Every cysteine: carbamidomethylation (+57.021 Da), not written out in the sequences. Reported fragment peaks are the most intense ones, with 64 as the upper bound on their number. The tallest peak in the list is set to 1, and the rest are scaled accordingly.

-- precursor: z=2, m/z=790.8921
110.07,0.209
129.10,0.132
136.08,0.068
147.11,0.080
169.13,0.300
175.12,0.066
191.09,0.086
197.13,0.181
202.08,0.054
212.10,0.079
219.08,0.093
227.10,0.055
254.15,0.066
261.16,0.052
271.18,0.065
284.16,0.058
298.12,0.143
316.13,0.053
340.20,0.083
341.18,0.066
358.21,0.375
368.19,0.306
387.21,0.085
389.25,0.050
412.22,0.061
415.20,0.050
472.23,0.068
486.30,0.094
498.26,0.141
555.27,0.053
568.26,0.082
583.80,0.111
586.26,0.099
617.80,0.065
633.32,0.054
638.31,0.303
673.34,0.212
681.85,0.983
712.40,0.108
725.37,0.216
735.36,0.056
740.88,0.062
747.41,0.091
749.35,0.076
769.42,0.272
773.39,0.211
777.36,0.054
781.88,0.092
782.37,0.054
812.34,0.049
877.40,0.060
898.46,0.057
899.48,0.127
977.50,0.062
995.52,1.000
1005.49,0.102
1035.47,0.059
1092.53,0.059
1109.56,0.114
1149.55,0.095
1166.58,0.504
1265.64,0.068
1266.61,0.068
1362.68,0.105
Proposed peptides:
* MSPVGNPEGPEKPNK (firm, 99%)
Molecular formula: C67H109N19O23S
Bonds covered: 13 of 14
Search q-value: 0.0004
Order not fixed by the main ion series: P10-E11
Ion assignments: y1-18 = 129.10, y1 = 147.11, internal PV-28 = 169.13, a2 = 191.09, internal PV = 197.13, internal NP = 212.10, b2 = 219.08, internal PE = 227.10, internal PVG = 254.15, y2 = 261.16, internal SPV = 284.16, b3-18 = 298.12, b3 = 316.13, y3-18 = 340.20, y3-17 = 341.18, y3 = 358.21, internal PVGN = 368.19, a4 = 387.21, internal GPEK = 412.22, b4 = 415.20, b5 = 472.23, y4 = 486.30, y9(2+) = 498.26, b6-18 = 568.26, y11(2+) = 583.80, b6 = 586.26, y12(2+) = 633.32, internal PEGPEK = 638.31, y13-17(2+) = 673.34, y13(2+) = 681.85, y6 = 712.40, y14(2+) = 725.37, y7 = 769.42, precursor-18(2+) = 781.88, precursor-17(2+) = 782.37, y8 = 898.46, y9-18 = 977.50, y9 = 995.52, y10-17 = 1092.53, y10 = 1109.56, y11-17 = 1149.55, y11 = 1166.58, y12 = 1265.64

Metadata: Protease: trypsin. Fragmentation technique: HCD.